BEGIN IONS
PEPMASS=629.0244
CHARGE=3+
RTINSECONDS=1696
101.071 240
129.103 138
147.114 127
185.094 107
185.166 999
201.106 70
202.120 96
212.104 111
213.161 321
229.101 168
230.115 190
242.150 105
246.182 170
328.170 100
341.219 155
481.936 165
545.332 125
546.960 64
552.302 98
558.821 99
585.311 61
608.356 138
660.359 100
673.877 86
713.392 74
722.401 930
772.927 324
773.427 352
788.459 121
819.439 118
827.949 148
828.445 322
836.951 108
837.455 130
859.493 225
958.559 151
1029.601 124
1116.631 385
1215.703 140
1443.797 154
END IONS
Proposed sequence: VIQTPMVSAVAKDGIEVK
Confidence: near certain, 99%
Also possible: -
Modified residues: none
Theoretical neutral mass: 1884.0390 Da
Share of listed intensity explained: 93%
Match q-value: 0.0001
Source protein: Flotillin-like protein FloA (floA, A0A1M6AAI3)
Observed mass: 1884.051 Da
Order taken from the database: V1-I2, G14-E16
Marked peaks:
  101.071 immonium Q
  129.103 y1-18
  147.114 y1
  185.166 a2
  201.106 internal-PM-28
  202.120 internal-QT-28
  212.104 internal-QT-18
  213.161 b2
  229.101 internal-PM
  230.115 internal-QT
  242.150 internal-IQ
  246.182 y2
  328.170 internal-PMV
  341.219 b3
  545.332 y5
  558.821 y11^2
  585.311 internal-PMVSAV
  608.356 y12^2
  660.359 y6
  673.877 y13^2
  713.392 y14-18^2
  722.401 y14^2
  772.927 y15^2
  773.427 y15^2 M+1
  788.459 y7
  827.949 y16-18^2
  828.445 y16-17^2
  836.951 y16^2
  837.455 y16^2 M+1
  859.493 y8
  958.559 y9
  1029.601 y10
  1116.631 y11
  1215.703 y12
  1443.797 y14

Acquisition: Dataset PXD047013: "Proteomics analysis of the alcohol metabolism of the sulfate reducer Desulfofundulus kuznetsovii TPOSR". In terms of species, the sample is from Desulfofundulus sp. TPOSR. Sample details: strain: TPOSR (DSM 110707); genome: GCF_011393055.1; material: cells; treatment: lactate (20 mM) as electron donor; time: mid-exponential phase. The proteins were cleaved with trypsin. Instrument: Orbitrap Exploris 480; fragmentation: HCD.